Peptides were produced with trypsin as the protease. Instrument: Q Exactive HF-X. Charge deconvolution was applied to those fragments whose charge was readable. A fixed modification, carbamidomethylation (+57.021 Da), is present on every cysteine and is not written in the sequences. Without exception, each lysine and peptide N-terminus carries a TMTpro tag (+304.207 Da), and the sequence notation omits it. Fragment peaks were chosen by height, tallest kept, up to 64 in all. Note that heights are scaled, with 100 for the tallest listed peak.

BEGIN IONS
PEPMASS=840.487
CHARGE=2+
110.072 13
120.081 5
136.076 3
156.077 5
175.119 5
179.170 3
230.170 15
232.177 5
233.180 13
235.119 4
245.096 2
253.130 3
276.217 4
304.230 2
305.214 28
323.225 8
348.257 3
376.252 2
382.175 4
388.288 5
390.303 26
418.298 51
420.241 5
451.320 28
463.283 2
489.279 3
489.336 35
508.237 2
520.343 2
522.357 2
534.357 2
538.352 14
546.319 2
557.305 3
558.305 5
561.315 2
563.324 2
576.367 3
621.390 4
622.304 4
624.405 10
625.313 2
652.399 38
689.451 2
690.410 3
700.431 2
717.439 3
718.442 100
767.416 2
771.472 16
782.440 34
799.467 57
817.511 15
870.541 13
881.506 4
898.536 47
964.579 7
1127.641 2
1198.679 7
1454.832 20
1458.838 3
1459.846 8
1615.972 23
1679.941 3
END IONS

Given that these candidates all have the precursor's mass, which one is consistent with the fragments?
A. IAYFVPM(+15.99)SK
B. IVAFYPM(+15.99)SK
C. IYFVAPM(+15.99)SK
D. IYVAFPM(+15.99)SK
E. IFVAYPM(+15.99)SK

The answer is IAYFVPM(+15.99)SK, option A. Matched b and y ions by option: 9 for A, 5 for B, 5 for C, 5 for D and 6 for E.

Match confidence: 0.85
Other contenders: IAYFVP(+15.99)MSK | 0.15
Assignments for the leading candidate: [(120.081, "imm F"), (136.076, "imm Y"), (245.096, "internal-PM(+15.99)"), (305.214, "tag ion"), (382.175, "internal-AYF"), (390.303, "a1"), (418.298, "b1"), (451.320, "y1"), (489.336, "b2"), (520.343, "y2-H2O"), (538.352, "y2"), (621.390, "y3-CH4SO"), (624.405, "a3"), (652.399, "b3"), (718.442, "y4-CH4SO"), (771.472, "a4"), (782.440, "y4"), (799.467, "b4"), (817.511, "y5-CH4SO"), (870.541, "a5"), (881.506, "y5"), (898.536, "b5"), (964.579, "y6-CH4SO"), (1127.641, "y7-CH4SO"), (1198.679, "y8-CH4SO")]